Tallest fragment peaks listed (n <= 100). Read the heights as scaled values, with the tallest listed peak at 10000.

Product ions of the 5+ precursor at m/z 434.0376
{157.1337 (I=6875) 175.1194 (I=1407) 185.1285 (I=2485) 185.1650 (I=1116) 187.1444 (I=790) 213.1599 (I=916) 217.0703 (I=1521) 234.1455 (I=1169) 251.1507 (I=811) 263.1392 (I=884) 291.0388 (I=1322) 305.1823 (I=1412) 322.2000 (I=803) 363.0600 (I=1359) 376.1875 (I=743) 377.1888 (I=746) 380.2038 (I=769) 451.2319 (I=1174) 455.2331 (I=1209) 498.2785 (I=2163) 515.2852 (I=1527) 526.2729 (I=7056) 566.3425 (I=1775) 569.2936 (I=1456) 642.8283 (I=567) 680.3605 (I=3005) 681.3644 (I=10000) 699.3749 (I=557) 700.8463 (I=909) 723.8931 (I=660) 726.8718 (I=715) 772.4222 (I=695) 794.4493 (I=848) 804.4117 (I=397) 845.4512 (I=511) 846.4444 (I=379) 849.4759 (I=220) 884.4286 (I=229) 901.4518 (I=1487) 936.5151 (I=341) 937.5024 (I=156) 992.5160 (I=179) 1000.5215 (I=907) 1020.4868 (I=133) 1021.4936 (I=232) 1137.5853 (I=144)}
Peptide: AGRPSGPPGRLQFSDVHFLK (very likely, 90%)
Elemental formula: C98H152N30O26 | Calculated monoisotopic mass: 2165.1494 Da | Error: +1.0 ppm | Share of listed intensity explained: 21% | From protein: Protein Shroom2 (Shroom2, A2ALU4) | Position in protein: 409-428 | Taxon: Mus musculus
Annotation: y5 2+ 322.2000, a6 498.2785, y13 3+ 515.2852, b6 526.2729, y12 2+ 723.8931, y13 2+ 772.4222, y7 845.4512, y8 992.5160

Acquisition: The sample derives from Mus musculus. Sample conditions: material: nuclear extract; extract: GFP-trap immunoprecipitate. The sample was digested using trypsin. Instrument: Q Exactive HF-X, HCD.